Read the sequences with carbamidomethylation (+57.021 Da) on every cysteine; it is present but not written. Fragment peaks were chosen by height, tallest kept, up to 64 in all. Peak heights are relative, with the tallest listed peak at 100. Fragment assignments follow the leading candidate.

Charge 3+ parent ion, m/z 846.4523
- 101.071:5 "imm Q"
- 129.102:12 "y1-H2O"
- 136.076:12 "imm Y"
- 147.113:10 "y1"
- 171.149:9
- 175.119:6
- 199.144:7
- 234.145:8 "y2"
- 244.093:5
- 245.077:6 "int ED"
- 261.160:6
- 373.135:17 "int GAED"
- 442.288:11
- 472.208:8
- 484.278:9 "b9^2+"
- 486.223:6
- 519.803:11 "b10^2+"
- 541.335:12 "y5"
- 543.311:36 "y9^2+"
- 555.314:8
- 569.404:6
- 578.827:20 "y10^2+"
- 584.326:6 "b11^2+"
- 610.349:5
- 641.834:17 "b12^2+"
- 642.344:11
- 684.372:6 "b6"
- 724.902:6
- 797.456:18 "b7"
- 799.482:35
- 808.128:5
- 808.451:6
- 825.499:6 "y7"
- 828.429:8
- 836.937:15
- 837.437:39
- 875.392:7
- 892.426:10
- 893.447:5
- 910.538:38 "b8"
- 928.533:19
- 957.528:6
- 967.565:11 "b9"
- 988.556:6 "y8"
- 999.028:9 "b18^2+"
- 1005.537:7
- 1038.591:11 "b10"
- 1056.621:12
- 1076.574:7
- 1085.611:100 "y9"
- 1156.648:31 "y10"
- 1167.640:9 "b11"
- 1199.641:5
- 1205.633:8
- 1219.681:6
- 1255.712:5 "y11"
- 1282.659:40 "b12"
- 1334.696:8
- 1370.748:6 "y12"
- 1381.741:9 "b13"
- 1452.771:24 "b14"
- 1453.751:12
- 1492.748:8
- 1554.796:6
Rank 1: DTRPITLIGAEDVAPYQRPPLSK (uncertain, 45%); else DTRPITLLGAEDVAPYQRPPLSK (uncertain, 45%)
These differ only by I and L, which have the same mass.

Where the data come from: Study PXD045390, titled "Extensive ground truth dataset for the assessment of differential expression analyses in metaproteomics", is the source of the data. Digestion of the proteins employed trypsin. Acquired on Orbitrap Exploris 480 with HCD.